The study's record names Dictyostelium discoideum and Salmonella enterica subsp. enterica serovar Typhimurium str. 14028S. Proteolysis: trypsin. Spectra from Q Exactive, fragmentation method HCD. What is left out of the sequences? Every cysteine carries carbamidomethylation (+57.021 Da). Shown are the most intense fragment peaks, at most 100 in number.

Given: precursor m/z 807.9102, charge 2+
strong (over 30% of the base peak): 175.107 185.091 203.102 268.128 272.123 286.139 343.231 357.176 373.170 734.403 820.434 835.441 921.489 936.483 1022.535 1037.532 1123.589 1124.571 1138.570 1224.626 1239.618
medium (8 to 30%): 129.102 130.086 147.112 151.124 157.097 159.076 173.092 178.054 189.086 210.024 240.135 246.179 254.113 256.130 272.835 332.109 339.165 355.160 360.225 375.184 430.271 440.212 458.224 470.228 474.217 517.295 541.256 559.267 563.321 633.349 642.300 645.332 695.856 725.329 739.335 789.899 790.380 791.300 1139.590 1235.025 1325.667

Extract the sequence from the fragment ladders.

The precursor is at m/z 807.9102, its charge is 2+, and its neutral mass is 1613.806 Da.

y ladder (C-terminus first), start = water + proton (19.018):
y1 147.112: +128.094 = K
y2 246.179: +99.067 = V
y3 343.231: +97.052 = P
y4 430.271: +87.040 = S
y5 517.295: +87.024 = S
y? 820.434: +303.139 = possibly M(+15.99) + R
y? 921.489: +101.055 = T
y? 1022.535: +101.046 = T
y? 1123.589: +101.054 = T
y? 1224.626: +101.037 = T
y? 1325.667: +101.041 = T
What is left from the last y ion to MH+: 289.15 = residues left unassigned

Sequence with mass gaps: <gap 289.15>TTTTT<gap 303.139>SSPVK.

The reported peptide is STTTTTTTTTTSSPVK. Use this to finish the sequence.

The gap of 289.15 is STT, calculated 289.127.
The gap of 303.139 is TTT, calculated 303.143.
The peptide's calculated mass is 1613.800 Da.

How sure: 0.99
Explained peaks:
147.112: y1
246.179: y2
343.231: y3
430.271: y4
517.295: y5
820.434: y8
921.489: y9
1022.535: y10
1123.589: y11
1224.626: y12
1325.667: y13
189.086: b2
129.102: y1-H2O
130.086: y1-NH3
272.123: b3-H2O
373.170: b4-H2O
474.217: b5-H2O